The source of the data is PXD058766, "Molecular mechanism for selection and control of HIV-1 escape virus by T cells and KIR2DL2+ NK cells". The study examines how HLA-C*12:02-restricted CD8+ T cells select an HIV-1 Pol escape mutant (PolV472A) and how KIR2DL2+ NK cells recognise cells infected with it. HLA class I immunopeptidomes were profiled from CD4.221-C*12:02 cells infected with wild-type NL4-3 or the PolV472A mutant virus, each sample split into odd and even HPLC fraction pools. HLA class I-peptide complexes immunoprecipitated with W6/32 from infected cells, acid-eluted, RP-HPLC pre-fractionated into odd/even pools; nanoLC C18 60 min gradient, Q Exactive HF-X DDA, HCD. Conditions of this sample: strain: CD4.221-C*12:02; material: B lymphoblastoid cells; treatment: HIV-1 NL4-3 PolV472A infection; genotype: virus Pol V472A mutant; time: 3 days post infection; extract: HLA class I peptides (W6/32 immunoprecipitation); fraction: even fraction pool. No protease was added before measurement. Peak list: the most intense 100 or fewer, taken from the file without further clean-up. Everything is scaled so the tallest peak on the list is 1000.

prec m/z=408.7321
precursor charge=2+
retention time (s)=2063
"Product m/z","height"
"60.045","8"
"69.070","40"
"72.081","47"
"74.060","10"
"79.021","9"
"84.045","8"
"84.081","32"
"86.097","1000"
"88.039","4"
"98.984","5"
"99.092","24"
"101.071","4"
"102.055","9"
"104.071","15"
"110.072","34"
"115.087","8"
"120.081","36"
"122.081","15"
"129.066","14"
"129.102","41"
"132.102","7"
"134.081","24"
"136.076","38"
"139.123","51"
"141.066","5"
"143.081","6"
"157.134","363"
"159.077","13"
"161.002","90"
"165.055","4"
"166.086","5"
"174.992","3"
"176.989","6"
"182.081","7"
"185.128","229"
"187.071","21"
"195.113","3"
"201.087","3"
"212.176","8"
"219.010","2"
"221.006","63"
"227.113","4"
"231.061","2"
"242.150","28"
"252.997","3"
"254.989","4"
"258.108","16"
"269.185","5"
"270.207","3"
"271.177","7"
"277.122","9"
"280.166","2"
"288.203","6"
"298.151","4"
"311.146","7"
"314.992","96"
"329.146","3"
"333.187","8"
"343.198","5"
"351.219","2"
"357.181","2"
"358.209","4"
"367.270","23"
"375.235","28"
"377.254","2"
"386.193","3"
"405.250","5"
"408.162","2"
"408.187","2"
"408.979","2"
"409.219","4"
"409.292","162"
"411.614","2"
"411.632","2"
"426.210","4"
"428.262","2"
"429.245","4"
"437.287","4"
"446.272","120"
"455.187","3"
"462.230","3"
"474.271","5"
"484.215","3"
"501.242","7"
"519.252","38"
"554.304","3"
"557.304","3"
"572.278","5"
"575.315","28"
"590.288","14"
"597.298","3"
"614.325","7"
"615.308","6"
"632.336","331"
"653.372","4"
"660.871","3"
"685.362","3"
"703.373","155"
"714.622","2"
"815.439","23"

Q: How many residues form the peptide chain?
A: Its length is 8 residues.

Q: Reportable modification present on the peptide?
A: Negative.

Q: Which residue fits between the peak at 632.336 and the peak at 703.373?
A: Gap of 71.037 observed, consistent with residue mass 71.037 for alanine (A).

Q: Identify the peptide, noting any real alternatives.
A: {"IAGEASRL": "secure"}

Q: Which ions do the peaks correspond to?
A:
| m/z | ion |
|---|---|
| 60.045 | imm. S |
| 84.045 | imm. E-H2O |
| 86.097 | imm. L/I |
| 101.071 | int(AG-CO) |
| 102.055 | imm. E |
| 129.066 | int(AG) |
| 132.102 | y1 |
| 141.066 | int(AS-H2O) |
| 157.134 | a2 |
| 159.077 | int(AS) |
| 185.128 | b2 |
| 187.071 | int(GE) |
| 201.087 | int(EA) |
| 242.150 | b3 |
| 258.108 | int(AGE) |
| 271.177 | y2-NH3 |
| 288.203 | y2 |
| 329.146 | int(AGEA) |
| 358.209 | y3-NH3 |
| 375.235 | y3 |
| 428.262 | y4-H2O |
| 429.245 | y4-NH3 |
| 446.272 | y4 |
| 557.304 | y5-H2O |
| 575.315 | y5 |
| 614.325 | y6-H2O |
| 615.308 | y6-NH3 |
| 632.336 | y6 |
| 685.362 | b7 |
| 703.373 | y7 |

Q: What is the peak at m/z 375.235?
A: The peak at m/z 375.235 is the ion y3, which here means the last 3 residues (SRL), charge 1+.

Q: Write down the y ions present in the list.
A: y1, y2, y3, y4, y5, y6 and y7.

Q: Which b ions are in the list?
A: b2, b3 and b7.